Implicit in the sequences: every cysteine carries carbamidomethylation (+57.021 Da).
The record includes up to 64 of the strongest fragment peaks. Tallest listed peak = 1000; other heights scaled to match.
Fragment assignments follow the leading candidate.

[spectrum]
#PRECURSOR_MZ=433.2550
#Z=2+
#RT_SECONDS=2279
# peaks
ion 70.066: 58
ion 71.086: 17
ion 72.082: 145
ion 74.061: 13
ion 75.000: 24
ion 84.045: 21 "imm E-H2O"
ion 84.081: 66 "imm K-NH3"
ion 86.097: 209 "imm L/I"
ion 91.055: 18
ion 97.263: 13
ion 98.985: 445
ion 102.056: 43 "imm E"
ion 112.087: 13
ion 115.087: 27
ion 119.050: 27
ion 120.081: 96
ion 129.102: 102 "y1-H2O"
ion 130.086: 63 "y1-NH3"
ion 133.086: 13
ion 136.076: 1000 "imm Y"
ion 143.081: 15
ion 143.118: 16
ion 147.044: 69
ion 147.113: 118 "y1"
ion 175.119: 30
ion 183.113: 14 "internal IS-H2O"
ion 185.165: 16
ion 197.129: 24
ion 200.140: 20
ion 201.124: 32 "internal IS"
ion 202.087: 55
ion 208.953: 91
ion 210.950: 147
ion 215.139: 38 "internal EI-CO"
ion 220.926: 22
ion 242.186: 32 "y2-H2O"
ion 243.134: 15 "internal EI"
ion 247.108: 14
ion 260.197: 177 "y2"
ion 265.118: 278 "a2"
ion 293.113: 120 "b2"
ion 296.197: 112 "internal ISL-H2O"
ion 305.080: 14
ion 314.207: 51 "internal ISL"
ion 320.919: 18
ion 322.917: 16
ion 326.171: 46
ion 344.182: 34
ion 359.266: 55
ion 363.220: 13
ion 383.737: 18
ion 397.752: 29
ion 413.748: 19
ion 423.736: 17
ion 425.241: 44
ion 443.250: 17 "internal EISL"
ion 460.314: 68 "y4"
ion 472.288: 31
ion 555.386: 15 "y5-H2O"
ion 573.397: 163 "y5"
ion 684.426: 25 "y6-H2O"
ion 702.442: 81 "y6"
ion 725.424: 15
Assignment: YEISLLK
Confidence in the match: very high, 99%
Modifications: none | Intensity explained: 61% | Backbone bonds with an ion: 5 of 6 | Protein: Translin-associated factor X-interacting protein 1 (TSNAXIP1, Q2TAA8) | Residues: 143-149 | Neutral mass: 864.495 Da

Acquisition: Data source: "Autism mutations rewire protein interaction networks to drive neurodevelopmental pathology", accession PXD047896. Sample origin: Homo sapiens. Sample details: method: Orbitrap Fusion Lumos, label-free. Digestion was done with trypsin. Fragmentation used: HCD.